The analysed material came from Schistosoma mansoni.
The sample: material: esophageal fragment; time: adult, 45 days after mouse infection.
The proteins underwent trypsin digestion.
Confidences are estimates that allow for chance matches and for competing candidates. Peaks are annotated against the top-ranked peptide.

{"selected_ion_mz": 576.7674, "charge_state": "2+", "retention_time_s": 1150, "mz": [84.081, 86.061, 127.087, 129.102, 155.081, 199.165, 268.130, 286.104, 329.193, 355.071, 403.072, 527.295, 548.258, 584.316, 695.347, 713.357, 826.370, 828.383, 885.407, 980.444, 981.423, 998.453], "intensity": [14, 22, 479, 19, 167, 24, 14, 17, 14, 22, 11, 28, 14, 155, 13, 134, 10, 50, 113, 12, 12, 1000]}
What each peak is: {"329.193": "y3 +GPR", "527.295": "y5 +PT", "584.316": "y6 +G", "713.357": "y7 +E", "828.383": "y8 +D", "885.407": "y9 +G", "998.453": "y10 +P[Oxidation]", "548.258": "y11^2 +P", "155.081": "b2 +GP", "268.130": "b3 +P[Oxidation]", "695.347": "y7-H2O", "980.444": "y10-H2O", "981.423": "y10-NH3", "127.087": "a2", "286.104": "P[Oxidation]GD internal"}
Suggested sequence: GPP[Oxidation]GDEGPTGPR, 0.90
Theoretical neutral mass: 1151.5207 Da
Error: -0.4 ppm
Bond coverage: 8 of 11
Source protein: Putative collagen alpha-1(V) chain (A0A5K4FDX2)
Location: 838-849
Measured neutral mass: 1151.520 Da